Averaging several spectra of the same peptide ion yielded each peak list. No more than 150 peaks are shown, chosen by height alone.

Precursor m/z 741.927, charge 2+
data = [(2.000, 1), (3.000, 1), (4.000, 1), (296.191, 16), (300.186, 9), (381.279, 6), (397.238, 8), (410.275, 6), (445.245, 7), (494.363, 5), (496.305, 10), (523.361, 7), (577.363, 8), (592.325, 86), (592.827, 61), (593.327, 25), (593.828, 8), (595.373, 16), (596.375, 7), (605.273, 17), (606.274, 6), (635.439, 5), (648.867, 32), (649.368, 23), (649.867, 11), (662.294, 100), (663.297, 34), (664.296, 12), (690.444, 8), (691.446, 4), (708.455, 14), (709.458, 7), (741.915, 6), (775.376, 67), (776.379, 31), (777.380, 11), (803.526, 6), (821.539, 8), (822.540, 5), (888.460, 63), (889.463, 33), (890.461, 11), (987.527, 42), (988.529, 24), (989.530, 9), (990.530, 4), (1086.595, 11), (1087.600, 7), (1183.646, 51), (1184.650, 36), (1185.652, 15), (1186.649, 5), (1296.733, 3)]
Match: SVLPVVLLGC[Carbamidomethyl]GGVGR (99%)
Mods: carbamidomethylation on C10 | Chemical formula: C65H115N19O18S | Monoisotopic mass: 1481.8388 Da
Peak labels: 445.245 y5+, 605.273 y6+ +C[Carbamidomethyl], 662.294 y7+ +G, 775.376 y8+ +L, 888.460 y9+ +L, 987.527 y10+ +V, 1086.595 y11+ +V, 1183.646 y12+ +P, 592.325 y12++, 1296.733 y13+ +L, 648.867 y13++, 300.186 b3+ +SVL, 397.238 b4+ +P, 496.305 b5+ +V, 595.373 b6+ +V, 708.455 b7+ +L, 821.539 b8+ +L, 577.363 b6-H2O+, 690.444 b7-H2O+, 803.526 b8-H2O+, 741.915 p++, 296.191 PVV internal, 592.827 y12++ iso1, 593.327 y12++ iso2, 593.828 y12++ iso3, 596.375 b6+ iso1, 606.274 y6+ iso1, 649.368 y13++ iso1, 649.867 y13++ iso2, 663.297 y7+ iso1, 664.296 y7+ iso2, 691.446 b7-H2O+ iso1, 709.458 b7+ iso1, 776.379 y8+ iso1, 777.380 y8+ iso2, 822.540 b8+ iso1, 889.463 y9+ iso1, 890.461 y9+ iso2, 988.529 y10+ iso1, 989.530 y10+ iso2, 990.530 y10+ iso3, 1087.600 y11+ iso1, 1184.650 y12+ iso1, 1185.652 y12+ iso2, 1186.649 y12+ iso3

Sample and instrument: The sample derives from Zea mays. The data were collected using CID fragmentation.